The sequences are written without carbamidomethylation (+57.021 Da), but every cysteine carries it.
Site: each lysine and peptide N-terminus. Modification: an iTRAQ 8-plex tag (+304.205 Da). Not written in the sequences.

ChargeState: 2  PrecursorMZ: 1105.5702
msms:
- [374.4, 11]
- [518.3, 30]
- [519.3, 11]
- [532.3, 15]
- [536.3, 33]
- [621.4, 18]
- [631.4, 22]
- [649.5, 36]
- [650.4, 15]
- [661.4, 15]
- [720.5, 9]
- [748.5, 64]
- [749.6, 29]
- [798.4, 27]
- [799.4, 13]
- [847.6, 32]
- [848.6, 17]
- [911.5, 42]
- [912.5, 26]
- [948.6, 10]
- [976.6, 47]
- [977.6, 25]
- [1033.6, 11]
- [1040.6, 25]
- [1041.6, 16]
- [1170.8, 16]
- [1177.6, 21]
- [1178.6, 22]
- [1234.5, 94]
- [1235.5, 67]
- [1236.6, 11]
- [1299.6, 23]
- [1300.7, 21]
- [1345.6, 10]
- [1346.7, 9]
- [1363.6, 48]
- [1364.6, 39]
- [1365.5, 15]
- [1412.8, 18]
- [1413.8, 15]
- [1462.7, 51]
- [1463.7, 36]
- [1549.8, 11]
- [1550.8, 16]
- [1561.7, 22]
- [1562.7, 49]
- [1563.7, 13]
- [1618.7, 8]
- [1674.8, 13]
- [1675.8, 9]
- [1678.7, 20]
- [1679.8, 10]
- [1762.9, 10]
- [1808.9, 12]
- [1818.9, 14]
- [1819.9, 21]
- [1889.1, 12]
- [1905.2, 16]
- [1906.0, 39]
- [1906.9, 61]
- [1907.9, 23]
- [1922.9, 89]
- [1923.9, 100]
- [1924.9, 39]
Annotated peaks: 532.3 -> y(4), 661.4 -> y(5) +E, 798.4 -> y(6) +H, 911.5 -> y(7) +L, 1040.6 -> y(8) +E, 1177.6 -> y(9) +H, 1234.5 -> y(10) +G, 1363.6 -> y(11) +E, 1462.7 -> y(12) +V, 1561.7 -> y(13) +V, 1674.8 -> y(14) +I, 1818.9 -> y(16) +GS, 536.3 -> b(3) +SGS, 649.5 -> b(4) +I, 748.5 -> b(5) +V, 847.6 -> b(6) +V, 976.6 -> b(7) +E, 1033.6 -> b(8) +G, 1170.8 -> b(9) +H, 1299.6 -> b(10) +E, 1412.8 -> b(11) +L, 1549.8 -> b(12) +H, 1678.7 -> b(13) +E, 1922.9 -> b(15) +ED, 1345.6 -> y(11)-H2O, 518.3 -> b(3)-H2O, 631.4 -> b(4)-H2O, 621.4 -> a(4), 720.5 -> a(5), 948.6 -> a(7), 519.3 -> b(3)-H2O 13C, 650.4 -> b(4) 13C, 749.6 -> b(5) 13C, 799.4 -> y(6) 13C, 848.6 -> b(6) 13C, 912.5 -> y(7) 13C, 977.6 -> b(7) 13C, 1041.6 -> y(8) 13C, 1235.5 -> y(10) 13C, 1300.7 -> b(10) 13C, 1346.7 -> y(11)-H2O 13C, 1364.6 -> y(11) 13C, 1413.8 -> b(11) 13C, 1463.7 -> y(12) 13C, 1675.8 -> y(14) 13C, 1679.8 -> b(13) 13C, 1923.9 -> b(15) 13C
Sequences that fit:
1. SGSIVVEGHELHEEDIR (confidence 99%)
Elemental formula: C87[13C]7H152N27[15N]O33 | Monoisotopic mass: 2209.1282 Da | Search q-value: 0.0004 | From protein: Isoleucine--tRNA ligase, cytoplasmic (Iars1, F1LS86) | Residues: 930-946 | Order not shown by the fragments: G2-S3, E14-D15, I16-R17

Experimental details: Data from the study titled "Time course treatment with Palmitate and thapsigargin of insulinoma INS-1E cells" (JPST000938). Source species: Rattus rattus. The sample: material: INS-1E insulinoma cells; strain: INS-1E. Protease used: trypsin. Note that the data were acquired on LTQ Orbitrap Velos with CID fragmentation. Fragment masses are of low resolution, good to about 0.5 m/z.